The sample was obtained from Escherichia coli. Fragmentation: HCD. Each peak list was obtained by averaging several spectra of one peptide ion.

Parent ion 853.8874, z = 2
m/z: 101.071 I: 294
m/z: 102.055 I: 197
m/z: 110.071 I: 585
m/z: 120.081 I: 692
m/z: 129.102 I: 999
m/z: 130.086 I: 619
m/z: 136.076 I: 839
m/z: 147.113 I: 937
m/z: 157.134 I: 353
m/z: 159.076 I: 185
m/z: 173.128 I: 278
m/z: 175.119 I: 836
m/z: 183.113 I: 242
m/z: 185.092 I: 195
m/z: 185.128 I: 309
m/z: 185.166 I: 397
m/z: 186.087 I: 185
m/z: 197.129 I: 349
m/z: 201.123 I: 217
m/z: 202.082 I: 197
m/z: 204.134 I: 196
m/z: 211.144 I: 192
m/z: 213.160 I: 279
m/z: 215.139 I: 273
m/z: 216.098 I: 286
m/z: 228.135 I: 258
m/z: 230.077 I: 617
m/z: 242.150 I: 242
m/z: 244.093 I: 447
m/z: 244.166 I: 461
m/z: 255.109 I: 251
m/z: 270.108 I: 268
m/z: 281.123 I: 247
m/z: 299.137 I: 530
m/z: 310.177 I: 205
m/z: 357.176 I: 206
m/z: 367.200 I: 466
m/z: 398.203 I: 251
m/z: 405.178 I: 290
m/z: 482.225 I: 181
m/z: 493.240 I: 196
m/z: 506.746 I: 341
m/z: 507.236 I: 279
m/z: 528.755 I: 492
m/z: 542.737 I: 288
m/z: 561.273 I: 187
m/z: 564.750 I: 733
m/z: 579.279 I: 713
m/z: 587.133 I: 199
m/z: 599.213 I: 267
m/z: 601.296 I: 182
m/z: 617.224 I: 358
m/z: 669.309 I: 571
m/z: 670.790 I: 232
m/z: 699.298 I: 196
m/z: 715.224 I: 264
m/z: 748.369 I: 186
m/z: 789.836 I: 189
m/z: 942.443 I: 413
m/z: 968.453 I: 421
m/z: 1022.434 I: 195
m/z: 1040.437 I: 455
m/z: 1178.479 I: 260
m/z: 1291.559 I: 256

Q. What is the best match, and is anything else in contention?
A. GGTTVIAFVEDPDGYK with a potassium ion in place of a proton (+37.956 Da) (unlocalised), probability 99%

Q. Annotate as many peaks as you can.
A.
y1	147.113
y2	310.177
y3	367.200
y4	482.225
y5	579.279
y10	1178.479
y11	1291.559
b3	216.098
y1-H2O	129.102
y1-NH3	130.086
y5-H2O	561.273
b4-H2O	299.137
b5-H2O	398.203
int. PDG	270.108
immonium F	120.081
immonium Y	136.076

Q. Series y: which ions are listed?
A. y1, y2, y3, y4, y5, y10 and y11.

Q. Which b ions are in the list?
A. b3.

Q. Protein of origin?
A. Lactoylglutathione lyase (gloA, P0AC81), residues 105 to 120.